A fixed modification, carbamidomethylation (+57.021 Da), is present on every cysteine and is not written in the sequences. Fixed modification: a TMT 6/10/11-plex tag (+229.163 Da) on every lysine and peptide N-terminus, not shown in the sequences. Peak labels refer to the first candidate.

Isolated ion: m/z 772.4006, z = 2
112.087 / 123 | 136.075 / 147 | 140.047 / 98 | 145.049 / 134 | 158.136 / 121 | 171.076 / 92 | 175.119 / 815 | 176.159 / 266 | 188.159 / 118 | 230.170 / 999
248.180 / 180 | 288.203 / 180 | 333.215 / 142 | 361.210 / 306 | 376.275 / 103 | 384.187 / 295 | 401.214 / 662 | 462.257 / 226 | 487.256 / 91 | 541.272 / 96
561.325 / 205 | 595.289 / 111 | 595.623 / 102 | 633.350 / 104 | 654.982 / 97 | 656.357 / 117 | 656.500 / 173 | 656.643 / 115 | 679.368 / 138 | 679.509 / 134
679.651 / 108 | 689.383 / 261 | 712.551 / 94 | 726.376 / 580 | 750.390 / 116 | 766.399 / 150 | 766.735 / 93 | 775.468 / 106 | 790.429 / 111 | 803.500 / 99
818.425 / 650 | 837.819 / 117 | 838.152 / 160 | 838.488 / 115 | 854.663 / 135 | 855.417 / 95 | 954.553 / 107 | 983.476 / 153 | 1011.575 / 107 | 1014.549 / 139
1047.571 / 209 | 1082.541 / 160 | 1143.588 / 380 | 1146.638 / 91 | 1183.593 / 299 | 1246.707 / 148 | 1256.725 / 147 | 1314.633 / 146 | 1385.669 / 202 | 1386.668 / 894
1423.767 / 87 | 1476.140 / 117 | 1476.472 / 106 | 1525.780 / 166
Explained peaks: 112.087 imm R-NH3, 175.119 y1, 230.170 tag ion, 333.215 a1, 361.210 b1, 384.187 y3-NH3, 401.214 y3, 462.257 b2, 561.325 b3, 689.383 b4, 726.376 y6, 790.429 a5, 818.425 b5, 855.417 y7, 983.476 y8, 1014.549 b7, 1082.541 y9, 1143.588 b8, 1183.593 y10
Shortlist:
1) MTVQEPVEPER (0.99)
Precursor error: -3.1 ppm
Share of listed intensity explained: 50%
Bonds covered: 8 of 10
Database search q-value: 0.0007
Protein match: trimethyllysine dioxygenase (NEMVEDRAFT_v1g208460, A7S8L4)
Protein positions: 282-292
Organism: Nematostella vectensis
Precursor neutral mass: 1542.787 Da
Order taken from the database: P6-V7, P9-E10

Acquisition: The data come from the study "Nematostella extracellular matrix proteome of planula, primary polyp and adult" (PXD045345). Sample origin: Nematostella vectensis. Digested with trypsin. Mass spectrometer used: Q Exactive.